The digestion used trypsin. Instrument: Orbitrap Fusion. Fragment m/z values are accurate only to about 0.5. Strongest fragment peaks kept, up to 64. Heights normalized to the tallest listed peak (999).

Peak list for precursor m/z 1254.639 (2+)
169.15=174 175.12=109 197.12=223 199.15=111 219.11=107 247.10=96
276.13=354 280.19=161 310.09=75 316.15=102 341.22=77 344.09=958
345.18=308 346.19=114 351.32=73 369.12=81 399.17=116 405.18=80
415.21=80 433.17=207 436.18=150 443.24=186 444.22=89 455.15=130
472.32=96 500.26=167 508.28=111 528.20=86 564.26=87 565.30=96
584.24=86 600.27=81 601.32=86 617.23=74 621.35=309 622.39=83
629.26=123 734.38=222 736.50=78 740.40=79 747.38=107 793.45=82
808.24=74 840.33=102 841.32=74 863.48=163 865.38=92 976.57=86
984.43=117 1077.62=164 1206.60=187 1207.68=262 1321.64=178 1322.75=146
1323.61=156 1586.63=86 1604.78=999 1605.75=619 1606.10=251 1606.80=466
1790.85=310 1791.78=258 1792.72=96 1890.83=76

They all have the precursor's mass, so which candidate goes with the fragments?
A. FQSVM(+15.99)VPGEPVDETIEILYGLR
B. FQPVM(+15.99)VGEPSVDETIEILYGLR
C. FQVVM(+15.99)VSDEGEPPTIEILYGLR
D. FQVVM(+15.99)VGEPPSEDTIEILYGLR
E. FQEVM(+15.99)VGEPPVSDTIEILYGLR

The answer is B.

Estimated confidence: high
Labelled peaks: 175.12 y1 | 508.28 y4 | 621.35 y5 | 734.38 y6 | 863.48 y7 | 976.57 y8 | 1077.62 y9 | 1206.60 y10 | 1321.64 y11 | 1604.78 y14 | 1790.85 y16 | 276.13 b2 | 472.32 b4 | 455.15 b4-NH3 | 601.32 b5-H2O | 984.43 b9-NH3 | 747.38 a7 | 345.18 y3 or a3 | 622.39 y5 13C | 1322.75 y11 13C | 1605.75 y14 13C | 1791.78 y16 13C